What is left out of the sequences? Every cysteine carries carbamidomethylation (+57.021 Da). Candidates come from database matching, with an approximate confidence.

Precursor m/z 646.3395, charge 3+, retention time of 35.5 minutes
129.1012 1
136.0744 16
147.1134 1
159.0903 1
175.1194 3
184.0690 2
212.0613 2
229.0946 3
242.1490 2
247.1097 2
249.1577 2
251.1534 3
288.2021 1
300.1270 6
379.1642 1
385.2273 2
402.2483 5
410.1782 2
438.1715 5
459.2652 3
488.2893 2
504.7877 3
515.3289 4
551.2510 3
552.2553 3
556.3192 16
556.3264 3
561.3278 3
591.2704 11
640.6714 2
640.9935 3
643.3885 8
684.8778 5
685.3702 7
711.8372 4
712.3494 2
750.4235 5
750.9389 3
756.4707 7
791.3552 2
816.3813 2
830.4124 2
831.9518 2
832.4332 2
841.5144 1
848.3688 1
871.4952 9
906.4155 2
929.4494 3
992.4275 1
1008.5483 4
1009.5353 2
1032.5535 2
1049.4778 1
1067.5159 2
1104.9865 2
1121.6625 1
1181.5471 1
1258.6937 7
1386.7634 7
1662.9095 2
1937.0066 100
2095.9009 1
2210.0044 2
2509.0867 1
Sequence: [Gln->pyro-Glu]-QYYLQHIHDLQLQVR
Estimated confidence: 0.99
Modified residues: cyclisation to pyroglutamate on the N-terminus | Molecular formula: C89H133N25O24 | Theoretical neutral mass: 1935.9955 Da | Error: +0.6 ppm | Explained intensity: 75% | Backbone bonds with an ion: 12 of 14 | From protein: 26S protease regulatory subunit 8 A (CEY00_Acc29166, A0A2R6PIZ2) | Species: Actinidia chinensis | Observed mass: 1935.997 Da
What each peak is: {"136.07": "immonium Y", "175.12": "y1+", "242.15": "internal LQ", "247.11": "a2+", "402.25": "y3+", "410.18": "a3+", "438.17": "b3+", "504.79": "y8++", "515.33": "y4+", "551.25": "b4+", "561.33": "y9++", "591.27": "b9++", "640.67": "p-NH3+++", "643.39": "y5+", "684.88": "y11-H2O++", "685.37": "y11-NH3++", "711.84": "b11++", "750.42": "y12++", "756.47": "y6+", "816.38": "b6+", "831.95": "y13++", "871.50": "y7+", "929.45": "b7+", "1008.55": "y8+", "1049.48": "b8-NH3+", "1121.66": "y9+", "1181.55": "b9+", "1258.69": "y10+", "1386.76": "y11+", "1662.91": "y13+", "1937.01": "p+"}

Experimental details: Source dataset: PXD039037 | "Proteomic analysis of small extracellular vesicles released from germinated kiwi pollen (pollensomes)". Source organism: Actinidia chinensis. Sample details: material: extracellular vesicles from pollen; treatment: germinated pollen; medium: germination medium (10% sucrose, boric acid, calcium nitrate). The proteins underwent trypsin digestion. Spectra from TripleTOF 6600.